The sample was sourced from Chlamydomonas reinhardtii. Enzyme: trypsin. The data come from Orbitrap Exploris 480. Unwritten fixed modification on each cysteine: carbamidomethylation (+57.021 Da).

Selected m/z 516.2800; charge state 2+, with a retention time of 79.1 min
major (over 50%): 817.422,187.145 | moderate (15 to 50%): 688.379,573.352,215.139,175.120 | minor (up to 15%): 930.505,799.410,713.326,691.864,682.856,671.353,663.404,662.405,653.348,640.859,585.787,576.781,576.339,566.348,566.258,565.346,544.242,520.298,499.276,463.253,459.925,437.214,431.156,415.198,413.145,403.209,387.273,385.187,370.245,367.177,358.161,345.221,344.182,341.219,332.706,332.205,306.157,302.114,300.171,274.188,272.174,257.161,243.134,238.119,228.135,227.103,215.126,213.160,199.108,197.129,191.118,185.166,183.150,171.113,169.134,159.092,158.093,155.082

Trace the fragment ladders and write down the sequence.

Precursor at m/z 516.2800 and 2+, hence neutral mass 1030.545 Da.

y ions in order from the C-terminus, measured from water plus a proton (19.018):
y1 175.120: +156.102 = R
y2 274.188: +99.068 = V
y3 387.273: +113.085 = L/I
y4 573.352: +186.079 = W
y5 688.379: +115.027 = D
y6 817.422: +129.043 = E
y7 930.505: +113.083 = L/I
MH+ - last y ion: 101.05 = T

b ladder (N-terminus first), start = proton (1.007):
b2 215.139: +214.132 = tentatively L/I + T, order unknown
b3 344.182: +129.043 = E

So the match is TLEDWLVR, and its mass works out to 1030.545 Da. Caveat: nothing in these steps tells L from I.

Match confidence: 99%
Peak annotations: 158.09 is y1-NH3, 159.09 is immonium W, 175.12 is y1, 185.17 is int(LV-CO), 187.15 is a2, 197.13 is b2-H2O, 213.16 is int(LV), 215.14 is b2, 243.13 is int(LE), 257.16 is y2-NH3, 274.19 is y2, 300.17 is int(WL), 302.11 is int(DW), 344.18 is b3, 358.16 is int(LED), 370.25 is y3-NH3, 387.27 is y3, 413.15 is int(EDW-H2O), 415.20 is int(DWL), 431.16 is int(EDW), 544.24 is int(LEDW), 573.35 is y4, 671.35 is y5-NH3, 688.38 is y5, 799.41 is y6-H2O, 817.42 is y6, 930.51 is y7